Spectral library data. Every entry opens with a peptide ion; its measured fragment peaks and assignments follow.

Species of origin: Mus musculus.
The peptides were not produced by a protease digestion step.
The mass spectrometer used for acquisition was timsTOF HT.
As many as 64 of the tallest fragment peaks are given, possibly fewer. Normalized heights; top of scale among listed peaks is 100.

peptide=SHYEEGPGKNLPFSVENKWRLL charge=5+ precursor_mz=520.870
MZ=225.09|INT=16.9 <b(2)>
MZ=236.10|INT=15.4
MZ=241.66|INT=20.1
MZ=267.20|INT=16.4
MZ=334.13|INT=18.9
MZ=355.16|INT=14.8
MZ=384.52|INT=14.3
MZ=388.16|INT=37.0 <b(3)>
MZ=395.21|INT=22.6
MZ=396.89|INT=17.1
MZ=414.23|INT=21.1
MZ=419.69|INT=14.6
MZ=428.16|INT=17.2
MZ=451.23|INT=20.1
MZ=454.24|INT=42.8
MZ=462.76|INT=15.6
MZ=464.27|INT=37.3
MZ=464.71|INT=31.7
MZ=464.80|INT=19.4
MZ=471.84|INT=20.2
MZ=480.28|INT=18.6
MZ=483.04|INT=16.2
MZ=484.77|INT=18.7
MZ=488.17|INT=15.6
MZ=495.26|INT=15.6
MZ=512.22|INT=15.6
MZ=516.29|INT=23.2
MZ=517.21|INT=38.0 <b(4)>
MZ=530.31|INT=19.7
MZ=541.24|INT=25.5 <b(10)-H2O++>
MZ=550.24|INT=93.0 <b(10)++>
MZ=551.34|INT=17.4
MZ=563.82|INT=14.8 <y(9)-H2O++>
MZ=563.86|INT=22.1
MZ=565.32|INT=15.1
MZ=568.83|INT=19.7
MZ=570.34|INT=17.6 <y(4)-NH3>
MZ=571.01|INT=15.6
MZ=572.83|INT=22.1 <y(9)++>
MZ=573.33|INT=82.4
MZ=587.37|INT=100.0 <y(4)>
MZ=592.79|INT=33.0
MZ=595.59|INT=18.6
MZ=606.78|INT=25.0 <b(11)++>
MZ=612.10|INT=18.9
MZ=628.30|INT=17.4
MZ=628.68|INT=17.4
MZ=637.86|INT=19.1
MZ=639.56|INT=20.2
MZ=641.73|INT=16.2
MZ=646.24|INT=20.9 <b(5)>
MZ=646.37|INT=18.4 <y(10)++>
MZ=646.86|INT=39.8
MZ=694.39|INT=14.1
MZ=694.89|INT=14.9 <y(11)++>
MZ=695.39|INT=15.8 <y(18)+++>
MZ=703.27|INT=60.8 <b(6)>
MZ=715.46|INT=21.7 <y(5)>
MZ=715.48|INT=19.4
MZ=725.45|INT=15.6
MZ=775.43|INT=15.6
MZ=829.51|INT=22.2 <y(6)>
MZ=875.38|INT=29.9
MZ=958.54|INT=35.0 <y(7)>
P(correct): 99%